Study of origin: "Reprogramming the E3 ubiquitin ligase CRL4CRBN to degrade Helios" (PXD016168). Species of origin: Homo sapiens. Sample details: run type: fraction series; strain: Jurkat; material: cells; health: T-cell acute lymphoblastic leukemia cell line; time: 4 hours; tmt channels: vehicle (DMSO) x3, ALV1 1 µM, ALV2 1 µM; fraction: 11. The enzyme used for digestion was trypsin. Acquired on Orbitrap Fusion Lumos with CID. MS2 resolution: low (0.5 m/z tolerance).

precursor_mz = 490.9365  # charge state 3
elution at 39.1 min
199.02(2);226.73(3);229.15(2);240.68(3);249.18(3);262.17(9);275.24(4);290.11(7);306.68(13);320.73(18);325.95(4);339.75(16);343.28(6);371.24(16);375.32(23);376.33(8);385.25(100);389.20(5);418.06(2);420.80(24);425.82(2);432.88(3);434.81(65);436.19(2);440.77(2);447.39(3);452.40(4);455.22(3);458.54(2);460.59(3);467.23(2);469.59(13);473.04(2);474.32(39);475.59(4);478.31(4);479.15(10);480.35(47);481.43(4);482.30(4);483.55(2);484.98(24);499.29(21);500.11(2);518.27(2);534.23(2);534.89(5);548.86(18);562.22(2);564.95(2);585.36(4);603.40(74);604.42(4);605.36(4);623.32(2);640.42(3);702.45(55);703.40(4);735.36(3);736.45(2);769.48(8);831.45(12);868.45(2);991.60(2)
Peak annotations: 262.17 y2; 375.32 y3; 474.32 y4; 603.40 y5; 702.45 y6; 831.45 y7; 991.60 y8; 343.28 b1; 480.35 b2; 240.68 b2²⁺; 640.42 b3; 320.73 b3²⁺; 769.48 b4; 385.25 b4²⁺; 868.45 b5; 434.81 b5²⁺; 499.29 b6²⁺; 548.86 b7²⁺; 605.36 b8²⁺; 585.36 y5-H2O; 452.40 a2; 484.98 precursor-H2O³⁺; 376.33 y3 iso1; 481.43 b2 iso1; 604.42 y5 iso1; 703.40 y6 iso1
Proposed peptides:
  [TMT6plex]-LHC[Carbamidomethyl]EVEVISR, probability 99%
Elemental formula: C60[13C]4H108N17[15N]O19S
Theoretical neutral mass: 1469.7863 Da
Precursor error: +0.9 ppm
Matched intensity: 75%
From protein: Leucine-rich repeat protein 1 (LRR1, Q96L50)
Residues: 3-12
Species: Homo sapiens
Observed mass: 1469.788 Da
Residues the ladder does not order: S9-R10